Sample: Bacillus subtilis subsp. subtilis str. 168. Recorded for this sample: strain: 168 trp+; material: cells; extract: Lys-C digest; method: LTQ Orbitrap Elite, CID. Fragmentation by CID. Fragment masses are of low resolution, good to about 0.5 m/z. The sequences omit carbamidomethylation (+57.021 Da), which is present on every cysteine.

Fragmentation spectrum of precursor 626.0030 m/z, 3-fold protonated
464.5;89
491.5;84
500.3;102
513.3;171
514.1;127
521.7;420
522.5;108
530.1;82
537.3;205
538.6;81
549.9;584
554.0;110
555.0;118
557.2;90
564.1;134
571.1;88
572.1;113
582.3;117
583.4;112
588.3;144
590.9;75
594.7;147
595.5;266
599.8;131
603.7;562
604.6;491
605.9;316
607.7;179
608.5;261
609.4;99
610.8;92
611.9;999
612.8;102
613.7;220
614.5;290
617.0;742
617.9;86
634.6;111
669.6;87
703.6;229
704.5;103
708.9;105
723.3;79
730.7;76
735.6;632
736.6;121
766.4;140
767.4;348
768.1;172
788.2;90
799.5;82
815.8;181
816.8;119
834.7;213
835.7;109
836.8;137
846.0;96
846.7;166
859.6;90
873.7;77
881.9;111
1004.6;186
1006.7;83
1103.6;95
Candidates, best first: {"(carb)-ADIKREGNDVTLFAVGK": "75%"}
Observed mass: 1874.987 Da
Annotation:
b(8)^2	464.5
y(5) or b(9)^2	521.7
y(15)^3	549.9
y(6)	634.6
y(13)^2	703.6
y(7)	735.6
y(7) 13C	736.6
y(14)^2	767.4
y(8)	834.7
y(8) 13C	835.7
y(16)^2	881.9